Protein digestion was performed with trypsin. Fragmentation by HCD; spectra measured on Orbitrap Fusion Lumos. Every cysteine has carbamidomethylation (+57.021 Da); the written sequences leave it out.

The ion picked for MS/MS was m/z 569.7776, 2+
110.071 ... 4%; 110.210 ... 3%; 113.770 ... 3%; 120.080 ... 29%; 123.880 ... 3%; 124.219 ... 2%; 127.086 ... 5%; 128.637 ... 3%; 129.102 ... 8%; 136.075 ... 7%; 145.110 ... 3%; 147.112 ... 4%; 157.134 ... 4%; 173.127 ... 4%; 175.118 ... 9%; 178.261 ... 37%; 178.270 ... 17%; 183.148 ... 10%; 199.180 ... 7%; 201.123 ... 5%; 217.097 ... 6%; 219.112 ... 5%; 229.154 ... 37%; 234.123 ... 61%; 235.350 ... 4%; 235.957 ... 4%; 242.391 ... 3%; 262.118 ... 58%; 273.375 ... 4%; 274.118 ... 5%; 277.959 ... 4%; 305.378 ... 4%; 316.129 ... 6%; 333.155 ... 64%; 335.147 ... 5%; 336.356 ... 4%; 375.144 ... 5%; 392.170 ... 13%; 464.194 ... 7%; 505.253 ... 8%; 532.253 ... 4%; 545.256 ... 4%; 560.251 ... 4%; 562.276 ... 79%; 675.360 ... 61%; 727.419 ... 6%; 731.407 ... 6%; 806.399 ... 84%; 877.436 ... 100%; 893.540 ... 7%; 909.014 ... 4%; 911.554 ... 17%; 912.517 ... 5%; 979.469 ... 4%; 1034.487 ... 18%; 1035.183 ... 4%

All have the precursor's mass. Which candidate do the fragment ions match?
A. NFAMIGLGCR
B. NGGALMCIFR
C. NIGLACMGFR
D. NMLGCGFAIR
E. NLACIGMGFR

Final answer: A, NFAMIGLGCR.

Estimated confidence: very high
Ion assignments: 175.118 y1, 335.147 y2, 392.170 y3, 505.253 y4, 562.276 y5, 675.360 y6, 806.399 y7, 877.436 y8, 262.118 b2, 333.155 b3, 464.194 b4, 375.144 y3-NH3, 316.129 b3-NH3, 560.251 b5-NH3, 234.123 a2, 219.112 internal-FA, 120.080 Imm-F